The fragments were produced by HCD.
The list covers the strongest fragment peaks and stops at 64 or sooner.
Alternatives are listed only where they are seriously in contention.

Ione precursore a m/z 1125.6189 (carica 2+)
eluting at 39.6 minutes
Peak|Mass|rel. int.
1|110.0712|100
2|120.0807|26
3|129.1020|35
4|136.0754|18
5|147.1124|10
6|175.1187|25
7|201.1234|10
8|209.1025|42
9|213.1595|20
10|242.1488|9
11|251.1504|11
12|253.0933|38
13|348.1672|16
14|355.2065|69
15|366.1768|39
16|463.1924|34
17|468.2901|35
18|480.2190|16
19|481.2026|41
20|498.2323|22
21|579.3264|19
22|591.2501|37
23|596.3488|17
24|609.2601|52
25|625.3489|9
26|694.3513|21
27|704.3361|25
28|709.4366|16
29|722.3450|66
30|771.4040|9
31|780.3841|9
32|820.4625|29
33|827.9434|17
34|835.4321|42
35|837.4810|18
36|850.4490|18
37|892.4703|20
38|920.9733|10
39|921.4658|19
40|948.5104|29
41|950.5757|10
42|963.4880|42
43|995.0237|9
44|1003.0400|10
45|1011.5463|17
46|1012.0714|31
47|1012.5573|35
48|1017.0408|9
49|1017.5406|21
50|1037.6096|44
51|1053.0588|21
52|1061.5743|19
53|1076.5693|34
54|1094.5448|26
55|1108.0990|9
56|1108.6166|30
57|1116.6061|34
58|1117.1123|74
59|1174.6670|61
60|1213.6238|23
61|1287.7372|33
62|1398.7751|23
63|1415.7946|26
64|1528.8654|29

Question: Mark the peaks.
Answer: 110.0712 -> imm. H, 129.1020 -> y1-H2O, 147.1124 -> y1, 201.1234 -> a2, 209.1025 -> HA internal, 242.1488 -> QL internal, 251.1504 -> LH internal, 253.0933 -> HD internal, 348.1672 -> b3-H2O, 355.2065 -> y3, 366.1768 -> b3, 463.1924 -> b4-H2O, 468.2901 -> y4, 480.2190 -> VHDQ internal, 481.2026 -> b4, 579.3264 -> y5-NH3, 591.2501 -> b5-H2O, 596.3488 -> y5, 609.2601 -> b5, 694.3513 -> a6, 704.3361 -> b6-H2O, 709.4366 -> y6, 722.3450 -> b6, 771.4040 -> b13^2+, 820.4625 -> y7-NH3, 827.9434 -> b14^2+, 835.4321 -> b7, 837.4810 -> y7, 948.5104 -> b16^2+, 950.5757 -> y8, 963.4880 -> b8, 1003.0400 -> y17-NH3^2+, 1011.5463 -> y17^2+, 1017.0408 -> b17^2+, 1017.5406 -> b17^2+ iso1, 1037.6096 -> y9, 1076.5693 -> b9, 1116.6061 -> prec-H2O^2+, 1117.1123 -> prec-NH3^2+, 1174.6670 -> y10, 1213.6238 -> b10, 1287.7372 -> y11, 1398.7751 -> y12-NH3, 1415.7946 -> y12, 1528.8654 -> y13

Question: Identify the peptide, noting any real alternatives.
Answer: EVHDQLLQLHSIQLQLHAK - 99%